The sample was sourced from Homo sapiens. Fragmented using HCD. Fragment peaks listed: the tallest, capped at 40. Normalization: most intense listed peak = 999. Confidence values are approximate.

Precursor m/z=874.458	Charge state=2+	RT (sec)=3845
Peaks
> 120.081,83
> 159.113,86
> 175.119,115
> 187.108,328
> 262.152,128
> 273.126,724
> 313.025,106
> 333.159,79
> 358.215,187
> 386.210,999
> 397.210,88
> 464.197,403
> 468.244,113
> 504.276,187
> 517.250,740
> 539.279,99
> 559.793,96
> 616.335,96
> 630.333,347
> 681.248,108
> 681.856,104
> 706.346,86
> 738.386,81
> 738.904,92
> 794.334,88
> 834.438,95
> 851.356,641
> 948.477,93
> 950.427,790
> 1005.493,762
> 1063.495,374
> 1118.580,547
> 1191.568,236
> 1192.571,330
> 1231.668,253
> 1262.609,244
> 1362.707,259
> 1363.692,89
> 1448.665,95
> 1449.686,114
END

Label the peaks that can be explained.
175.119	y1+ +R
262.152	y2+ +S
504.276	y4+ +LE
706.346	y6+ +SD
834.438	y7+ +K
948.477	y8+ +N
1005.493	y9+ +G
1118.580	y10+ +I
559.793	y10++
1231.668	y11+ +L
616.335	y11++
1362.707	y12+ +M
681.856	y12++
738.386	y13++ +I
273.126	b2+ +[Acetyl]-MV
386.210	b3+ +I
517.250	b4+ +M
630.333	b5+ +L
358.215	a3+

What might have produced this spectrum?
[Acetyl]-MVIMLIGNKSDLESR
Assignment confidence: secure

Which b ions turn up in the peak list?
b2, b3, b4 and b5.

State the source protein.
Ras-related protein Rab-2A (RAB2A, P61019), residues 112 to 126; number of other genes with the same peptide: 1.

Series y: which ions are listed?
y1, y2, y4, y6, y7, y8, y9, y10, y11, y12 and y13.

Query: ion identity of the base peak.
At m/z 386.210: b3+, corresponding to the first 3 residues (MVI), charge 1+.